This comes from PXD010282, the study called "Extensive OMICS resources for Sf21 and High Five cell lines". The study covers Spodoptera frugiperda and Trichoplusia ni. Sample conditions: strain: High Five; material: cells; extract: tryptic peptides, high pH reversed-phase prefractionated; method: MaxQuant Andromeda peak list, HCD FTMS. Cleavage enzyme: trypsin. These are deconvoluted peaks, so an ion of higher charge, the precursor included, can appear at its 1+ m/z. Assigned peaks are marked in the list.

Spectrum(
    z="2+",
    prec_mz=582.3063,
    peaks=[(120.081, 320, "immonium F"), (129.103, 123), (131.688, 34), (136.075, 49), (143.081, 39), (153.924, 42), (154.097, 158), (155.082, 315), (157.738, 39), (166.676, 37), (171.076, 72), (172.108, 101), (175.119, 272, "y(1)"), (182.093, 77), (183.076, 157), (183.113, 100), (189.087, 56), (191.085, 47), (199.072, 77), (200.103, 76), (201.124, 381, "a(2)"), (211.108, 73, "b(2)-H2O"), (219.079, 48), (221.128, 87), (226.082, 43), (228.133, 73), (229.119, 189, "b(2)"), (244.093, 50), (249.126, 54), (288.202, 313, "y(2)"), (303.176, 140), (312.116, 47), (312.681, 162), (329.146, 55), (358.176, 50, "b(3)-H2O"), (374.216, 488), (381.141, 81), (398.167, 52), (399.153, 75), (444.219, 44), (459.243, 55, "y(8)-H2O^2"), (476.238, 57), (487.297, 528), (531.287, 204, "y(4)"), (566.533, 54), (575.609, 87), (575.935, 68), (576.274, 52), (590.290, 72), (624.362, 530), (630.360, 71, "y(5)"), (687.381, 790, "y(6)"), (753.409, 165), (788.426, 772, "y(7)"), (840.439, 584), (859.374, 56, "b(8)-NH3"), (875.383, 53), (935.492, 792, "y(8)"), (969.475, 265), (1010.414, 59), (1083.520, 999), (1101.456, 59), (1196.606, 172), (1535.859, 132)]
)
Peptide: EVFTGVDQLR
Match probability: 99%
Formula: C51H82N14O17
Monoisotopic mass: 1162.5982 Da
Precursor error: -0.2 ppm
Intensity explained: 38%
Backbone bonds with an ion: 7 of 9
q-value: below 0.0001
Species: Trichoplusia ni
Stretches of unproven order: E1-V2, D7-Q8